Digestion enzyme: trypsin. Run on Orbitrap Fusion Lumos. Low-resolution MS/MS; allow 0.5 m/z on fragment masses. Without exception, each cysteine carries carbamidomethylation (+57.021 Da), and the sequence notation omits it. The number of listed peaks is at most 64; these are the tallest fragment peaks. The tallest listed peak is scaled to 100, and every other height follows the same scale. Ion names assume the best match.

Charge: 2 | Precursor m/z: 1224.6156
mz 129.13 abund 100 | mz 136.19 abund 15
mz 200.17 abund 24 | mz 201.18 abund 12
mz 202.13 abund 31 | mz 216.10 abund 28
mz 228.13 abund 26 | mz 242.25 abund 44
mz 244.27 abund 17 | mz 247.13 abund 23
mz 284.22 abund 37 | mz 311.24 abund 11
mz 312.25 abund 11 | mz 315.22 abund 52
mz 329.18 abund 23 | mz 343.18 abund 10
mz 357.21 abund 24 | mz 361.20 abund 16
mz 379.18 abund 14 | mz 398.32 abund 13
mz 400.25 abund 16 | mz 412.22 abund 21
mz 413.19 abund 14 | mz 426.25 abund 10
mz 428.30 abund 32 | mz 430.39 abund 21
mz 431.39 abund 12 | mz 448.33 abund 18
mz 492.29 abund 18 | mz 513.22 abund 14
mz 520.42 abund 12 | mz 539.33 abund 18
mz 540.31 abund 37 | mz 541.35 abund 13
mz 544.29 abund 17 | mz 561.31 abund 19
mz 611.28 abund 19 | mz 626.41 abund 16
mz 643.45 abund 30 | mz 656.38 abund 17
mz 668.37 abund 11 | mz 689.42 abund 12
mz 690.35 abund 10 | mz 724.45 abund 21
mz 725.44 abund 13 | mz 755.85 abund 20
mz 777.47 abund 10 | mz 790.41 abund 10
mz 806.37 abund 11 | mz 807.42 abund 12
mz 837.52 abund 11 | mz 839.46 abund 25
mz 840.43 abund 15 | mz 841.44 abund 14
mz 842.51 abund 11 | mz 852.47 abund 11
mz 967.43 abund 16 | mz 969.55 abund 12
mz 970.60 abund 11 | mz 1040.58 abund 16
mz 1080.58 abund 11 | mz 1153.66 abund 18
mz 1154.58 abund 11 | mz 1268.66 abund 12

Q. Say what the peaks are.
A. {"247.13": "y2+ +LD", "361.20": "y3+ +N", "448.33": "y4+ +S", "561.31": "y5+ +L", "689.42": "y6+ +Q", "430.39": "b4+", "656.38": "b6+ +PE", "841.44": "b8+ +GQ", "969.55": "b9+ +Q", "1040.58": "b10+ +A", "1153.66": "b11+ +L", "1268.66": "b12+ +D", "343.18": "y3-H2O+", "544.29": "y5-NH3+", "284.22": "b3-H2O+", "412.22": "b4-H2O+", "136.19": "immonium Y", "1154.58": "b11+ M+1"}

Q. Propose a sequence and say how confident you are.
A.
- STLKPEGQQALDQLYSQLSNLD, 0.98

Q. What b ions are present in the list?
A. b4, b6, b8, b9, b10, b11 and b12.

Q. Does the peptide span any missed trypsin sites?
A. Missed sites: 0.

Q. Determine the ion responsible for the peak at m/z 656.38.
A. The m/z 656.38 peak is b6+, meaning the first 6 residues (STLKPE), charge 1+.

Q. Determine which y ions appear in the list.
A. y2, y3, y4, y5 and y6.